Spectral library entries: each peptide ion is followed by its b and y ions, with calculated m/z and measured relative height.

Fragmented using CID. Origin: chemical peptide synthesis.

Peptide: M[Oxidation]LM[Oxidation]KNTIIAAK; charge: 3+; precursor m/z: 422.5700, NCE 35
147.11	2	y1
201.64	3	y4^2+
218.15	2	y2
258.18	2	y5^2+
261.13	3	b2
289.19	13	y3
308.71	2	y6^2+
325.65	3	b5^2+
365.73	1	y7^2+
376.18	26	b6^2+
402.27	100	y4
408.16	6	b3
432.72	14	b7^2+
489.26	5	b8^2+
503.29	6	y9^2+
515.36	16	y5
524.78	2	b9^2+
536.26	2	b4
560.30	3	b10^2+
616.40	3	y6
650.30	4	b5
751.35	15	b6
864.43	2	b7

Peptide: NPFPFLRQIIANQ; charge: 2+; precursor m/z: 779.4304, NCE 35
261.12	18	y2
332.16	34	y3
359.17	31	b3
445.24	25	y4
456.22	6	b4
478.29	3	y8^2+
500.77	4	b8^2+
551.82	14	y9^2+
557.31	15	b9^2+
558.32	11	y5
600.35	20	y10^2+
603.29	8	b5
613.86	33	b10^2+
649.37	43	b11^2+
673.88	49	y11^2+
686.38	19	y6
706.40	100	b12^2+
716.38	33	b6
722.41	82	y12^2+
842.48	18	y7
872.48	8	b7
955.57	13	y8
1000.54	13	b8
1102.64	17	y9
1113.62	46	b9
1199.69	85	y10
1226.70	85	b10
1297.74	47	b11
1346.76	5	y11
1411.78	9	b12

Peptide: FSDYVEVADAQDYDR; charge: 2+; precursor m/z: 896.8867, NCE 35
290.15	2	y2
350.13	5	b3
453.21	8	y3
513.20	6	b4
568.24	22	y4
612.27	16	b5
696.29	23	y5
722.32	1	y12^2+
741.31	18	b6
767.33	31	y6
823.35	5	y14^2+
840.38	36	b7
882.36	61	y7
911.41	13	b8
953.40	100	y8
1026.44	12	b9
1052.46	43	y9
1097.48	11	b10
1181.51	68	y10
1225.54	10	b11
1280.58	17	y11
1340.56	4	b12
1443.64	3	y12
1503.63	3	b13
1558.67	1	y13
1618.65	2	b14

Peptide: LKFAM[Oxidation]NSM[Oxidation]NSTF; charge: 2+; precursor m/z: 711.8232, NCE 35
242.19	5	b2
267.13	7	y2
460.29	5	b4
468.21	5	y4
478.22	1	b8^2+
535.24	12	b9^2+
578.76	21	b10^2+
607.33	15	b5
615.24	15	y5
629.28	100	b11^2+
655.28	11	y11^2+
702.28	53	y6
721.37	4	b6
808.40	1	b7
816.32	7	y7
955.44	16	b8
963.35	10	y8
1034.39	3	y9
1069.48	22	b9
1156.51	19	b10
1181.46	16	y10
1257.56	3	b11

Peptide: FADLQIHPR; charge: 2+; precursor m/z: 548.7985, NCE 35
175.12	16	y1
219.11	11	b2
261.66	3	y4^2+
272.17	90	y2
325.69	2	y5^2+
334.14	40	b3
382.23	20	y6^2+
409.23	92	y3
413.22	2	b7^2+
439.75	65	y7^2+
447.22	30	b4
461.74	14	b8^2+
475.26	24	y8^2+
522.31	100	y4
575.28	23	b5
650.37	66	y5
688.37	31	b6
763.46	29	y6
825.43	91	b7
878.48	32	y7
922.48	10	b8
949.52	3	y8

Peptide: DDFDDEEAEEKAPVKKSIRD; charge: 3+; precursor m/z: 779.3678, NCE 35
231.06	4	b2
373.73	4	y6^2+
378.13	8	b3
471.79	26	y8^2+
490.26	12	y4
493.16	6	b4
507.31	10	y9^2+
571.36	22	y10^2+
608.18	6	b5
618.36	14	y5
635.88	20	y11^2+
697.77	8	b12^2+
700.40	20	y12^2+
735.92	84	y13^2+
737.23	20	b6
746.45	10	y6
800.44	36	y14^2+
845.52	2	y7
864.96	66	y15^2+
866.27	32	b7
922.47	100	y16^2+
923.92	52	b16^2+
937.31	2	b8
942.57	14	y8
979.99	88	y17^2+
1013.61	6	y9
1053.52	42	y18^2+
1066.35	2	b9
1195.39	2	b10
1394.52	2	b12

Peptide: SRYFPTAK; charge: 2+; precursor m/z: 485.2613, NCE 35
147.11	18	y1
218.15	24	y2
244.14	9	b2
319.20	9	y3
376.69	9	b6^2+
407.20	6	b3
412.21	15	b7^2+
416.25	44	y4
441.75	9	y7^2+
554.27	56	b4
563.32	9	y5
651.32	9	b5
726.38	24	y6
752.37	50	b6
823.41	100	b7

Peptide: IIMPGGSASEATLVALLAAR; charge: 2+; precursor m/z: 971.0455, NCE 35
317.19	1	y3
430.28	2	y4
543.36	2	y5
614.40	5	y6
713.47	4	y7
727.38	1	b8
792.44	100	y17^2+
826.55	2	y8
857.96	35	y18^2+
927.60	2	y9
943.46	1	b10
998.64	3	y10
1127.68	2	y11
1214.71	4	y12
1228.62	1	b13
1285.75	3	y13
1327.69	2	b14
1372.78	1	y14
1583.88	6	y17

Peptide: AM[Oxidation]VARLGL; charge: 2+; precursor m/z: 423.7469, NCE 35
132.10	2	y1
189.12	5	y2
219.08	42	b2
302.21	6	y3
318.15	19	b3
329.69	2	b6^2+
358.20	14	b7^2+
388.23	14	y7^2+
389.19	8	b4
458.31	9	y4
529.35	53	y5
545.29	10	b5
628.41	100	y6
658.37	9	b6
715.39	8	b7

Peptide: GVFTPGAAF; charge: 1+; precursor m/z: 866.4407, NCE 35
405.21	2	b4
462.23	100	y5
559.29	1	b6
563.28	23	y6
630.32	25	b7
701.36	52	b8
710.35	8	y7

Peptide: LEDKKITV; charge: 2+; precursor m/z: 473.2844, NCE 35
219.13	26	y2
243.13	42	b2
294.71	4	y5^2+
332.22	2	y3
352.22	64	y6^2+
358.16	20	b3
364.22	3	b6^2+
414.74	35	b7^2+
416.74	26	y7^2+
460.31	13	y4
486.26	7	b4
588.41	28	y5
614.35	12	b5
703.43	100	y6
727.43	34	b6
828.48	7	b7
832.48	13	y7